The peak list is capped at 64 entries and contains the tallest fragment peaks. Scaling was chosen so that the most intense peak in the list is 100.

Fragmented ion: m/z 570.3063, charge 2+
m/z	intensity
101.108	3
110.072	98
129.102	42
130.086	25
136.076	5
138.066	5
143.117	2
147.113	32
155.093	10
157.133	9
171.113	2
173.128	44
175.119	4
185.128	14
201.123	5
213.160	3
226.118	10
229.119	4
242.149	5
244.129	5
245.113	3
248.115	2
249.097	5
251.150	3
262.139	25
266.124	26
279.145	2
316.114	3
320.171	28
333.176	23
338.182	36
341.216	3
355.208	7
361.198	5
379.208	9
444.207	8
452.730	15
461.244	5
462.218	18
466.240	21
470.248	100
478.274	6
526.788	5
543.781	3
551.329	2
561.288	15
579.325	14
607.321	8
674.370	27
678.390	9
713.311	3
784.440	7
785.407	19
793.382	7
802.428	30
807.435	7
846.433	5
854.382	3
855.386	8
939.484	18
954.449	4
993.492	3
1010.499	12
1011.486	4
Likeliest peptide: SLHQLVEADK (prob. 99%)
Molecular formula: C49H82N14O17
Calculated mass: 1138.5982 Da
Error: -0.2 ppm
Share of listed intensity explained: 82%
Cleavages seen: 9 of 9
Species: Homo sapiens
Precursor neutral mass: 1138.598 Da
Explained peaks: imm(K) (101.108) | imm(H) (110.072) | y1-H2O (129.102) | y1-NH3 (130.086) | y1 (147.113) | a2 (173.128) | b2 (201.123) | internal-LV (213.160) | internal-VE (229.119) | internal-QL (242.149) | y2-H2O (244.129) | y2-NH3 (245.113) | internal-LH (251.150) | y2 (262.139) | internal-HQ (266.124) | internal-EAD (316.114) | b3-H2O (320.171) | y3 (333.176) | b3 (338.182) | internal-QLV (341.216) | internal-LHQ (379.208) | y4-H2O (444.207) | y8-H2O^2 (461.244) | y4 (462.218) | b4 (466.240) | y8^2 (470.248) | internal-HQLV (478.274) | y9^2 (526.788) | a5 (551.329) | y5 (561.288) | b5 (579.325) | y6 (674.370) | b6 (678.390) | y7-NH3 (785.407) | y7 (802.428) | b7 (807.435) | y8 (939.484) | b9 (993.492)

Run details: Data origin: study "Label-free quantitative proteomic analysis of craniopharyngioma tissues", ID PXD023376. The specimen is from Homo sapiens. The sample: material: tumor tissue; clinical group: adamantinomatous craniopharyngioma. The proteins had been digested by trypsin. Setup: Q Exactive Plus, HCD.